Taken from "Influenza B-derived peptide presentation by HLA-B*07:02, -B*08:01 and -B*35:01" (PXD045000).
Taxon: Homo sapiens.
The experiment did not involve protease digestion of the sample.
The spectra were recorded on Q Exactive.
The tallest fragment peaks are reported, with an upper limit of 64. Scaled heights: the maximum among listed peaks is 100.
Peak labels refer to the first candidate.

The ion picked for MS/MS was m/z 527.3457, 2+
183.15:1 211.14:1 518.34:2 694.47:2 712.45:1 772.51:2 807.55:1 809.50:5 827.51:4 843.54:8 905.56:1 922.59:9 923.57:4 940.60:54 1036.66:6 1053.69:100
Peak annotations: a2+ (183.15), b2+ (211.14), parent-H2O++ (518.34), b6+ (694.47), y6+ (772.51), b7+ (807.55), y7+ (843.54), b8-NH3+ (905.56), b8+ (922.59), y8-NH3+ (923.57), y8+ (940.60), parent+ (1053.69)
Candidate: LPAKRKLDL
Probability correct: 0.99
Modified residues: none
Theoretical neutral mass: 1052.6706 Da
Error: +5.9 ppm
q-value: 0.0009
Organism: Homo sapiens
Order not fixed by the main ion series: K4-K6